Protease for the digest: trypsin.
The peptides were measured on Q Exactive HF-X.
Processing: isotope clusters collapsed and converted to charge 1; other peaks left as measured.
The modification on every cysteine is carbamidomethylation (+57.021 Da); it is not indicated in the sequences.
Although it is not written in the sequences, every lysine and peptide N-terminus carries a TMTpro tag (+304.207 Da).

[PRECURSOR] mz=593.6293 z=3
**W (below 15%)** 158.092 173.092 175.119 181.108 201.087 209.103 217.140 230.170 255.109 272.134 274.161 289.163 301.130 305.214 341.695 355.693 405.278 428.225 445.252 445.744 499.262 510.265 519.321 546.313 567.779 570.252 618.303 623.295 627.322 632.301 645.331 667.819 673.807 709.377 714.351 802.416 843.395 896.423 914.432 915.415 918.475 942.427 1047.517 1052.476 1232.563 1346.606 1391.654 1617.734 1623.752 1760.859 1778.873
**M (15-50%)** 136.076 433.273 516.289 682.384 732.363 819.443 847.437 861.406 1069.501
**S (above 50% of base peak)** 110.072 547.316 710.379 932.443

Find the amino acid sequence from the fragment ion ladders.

A precursor at m/z 593.6293 with charge 3+ means a neutral mass of 1777.866 Da.

The y series is read from the C-terminus and starts from water plus a proton (19.018):
y1 175.119: +156.101 = R
y2 289.163: +114.044 = N
y 445.252: +156.089 = a mass that would fit R, or G + V
y 516.289: +71.037 = A
y 645.331: +129.042 = E
y 732.363: +87.032 = S
y 861.406: +129.043 = E
y 932.443: +71.037 = A
y 1069.501: +137.058 = H
y 1232.563: +163.062 = Y
y 1346.606: +114.043 = N
Whole peptide (MH+) minus the last y ion: 432.27 = Q with the terminal +304.21

In the b series, reading runs from the N-terminus and begins at a proton (1.007):
b1 433.273: +432.266 = Q with the terminal +304.21
b2 547.316: +114.043 = N
b3 710.379: +163.063 = Y
b4 847.437: +137.058 = H
b5 918.475: +71.038 = A
b6 1047.517: +129.042 = E
b 1391.654: +344.137 = a gap that this step does not resolve
End of the b ladder to MH+ - H2O: 369.21 = a gap that this step does not resolve

Between the cleavages of b 1391.654 and y 445.252, by the precursor mass: 57.03 = G
Between the cleavages of b 1391.654 and y 289.163, by the precursor mass: 99.06 = V

The matched sequence, QNYHAESEAGVNR, has a theoretical mass of 1777.867 Da.

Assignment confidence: near certain, 99%
Peak annotations: H immonium 110.072, y9+ 932.443, b3+ 710.379, b2+ 547.316, y8+ 861.406, Y immonium 136.076, y7+ 732.363, y10+ 1069.501, b4+ 847.437, a3+ 682.384, a4+ 819.443, y5+ 516.289, b1+ 433.273, y1+ 175.119, parent+ 1778.873, b5+ 918.475, y2-NH3+ 272.134, y8-H2O+ 843.395, b6+ 1047.517, y6+ 645.331, y4+ 445.252, y12+ 1346.606, internal-HA 209.103, y9-NH3+ 915.415, a2+ 519.321, y11+ 1232.563, b10+ 1391.654, b8++ 632.301, internal-HA-CO 181.108, y4-NH3+ 428.225, b9++ 667.819, y9-H2O+ 914.432, b7++ 567.779, whole tag 305.214, y5-NH3+ 499.262, y1-NH3+ 158.092, y2+ 289.163, internal-YH 301.130, y10-NH3+ 1052.476, y6-H2O+ 627.322, y7-H2O+ 714.351, a1+ 405.278, internal-AE 201.087, b8-H2O++ 623.295, y12++ 673.807, internal-AE-CO 173.092